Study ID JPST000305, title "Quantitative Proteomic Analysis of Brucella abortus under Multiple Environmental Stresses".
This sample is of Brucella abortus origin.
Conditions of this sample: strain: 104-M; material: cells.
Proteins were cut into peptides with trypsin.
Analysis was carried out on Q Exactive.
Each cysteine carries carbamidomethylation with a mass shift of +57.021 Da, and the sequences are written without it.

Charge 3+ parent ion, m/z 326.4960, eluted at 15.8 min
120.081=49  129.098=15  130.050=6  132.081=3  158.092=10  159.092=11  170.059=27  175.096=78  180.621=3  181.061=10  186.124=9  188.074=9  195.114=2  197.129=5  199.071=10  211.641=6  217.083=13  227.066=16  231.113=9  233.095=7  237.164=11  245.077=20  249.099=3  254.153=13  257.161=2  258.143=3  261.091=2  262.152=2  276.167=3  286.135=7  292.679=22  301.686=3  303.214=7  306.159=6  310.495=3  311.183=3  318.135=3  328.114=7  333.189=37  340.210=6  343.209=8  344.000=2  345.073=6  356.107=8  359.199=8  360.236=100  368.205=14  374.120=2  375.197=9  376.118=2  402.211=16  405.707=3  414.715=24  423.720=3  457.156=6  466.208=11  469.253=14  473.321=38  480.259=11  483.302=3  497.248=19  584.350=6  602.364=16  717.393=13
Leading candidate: MEDEIGKR
How sure: 99%
Alternative assignments: none
Backbone bonds with an ion: 6 of 7; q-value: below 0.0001; Source protein: Chaperone protein ClpB (clpB, Q57B27); Protein positions: 562-569; Residues the ladder does not order: K7-R8
Peaks accounted for: 158.092 is y1-NH3; 180.621 is y3++; 233.095 is a2; 237.164 is y4++; 261.091 is b2; 292.679 is y5-H2O++; 301.686 is y5++; 303.214 is y2; 343.209 is y3-NH3; 356.107 is internal EDE-H2O; 359.199 is y6++; 360.236 is y3; 374.120 is internal EDE; 376.118 is b3; 414.715 is y7-H2O++; 423.720 is y7++; 473.321 is y4; 584.350 is y5-H2O; 602.364 is y5; 717.393 is y6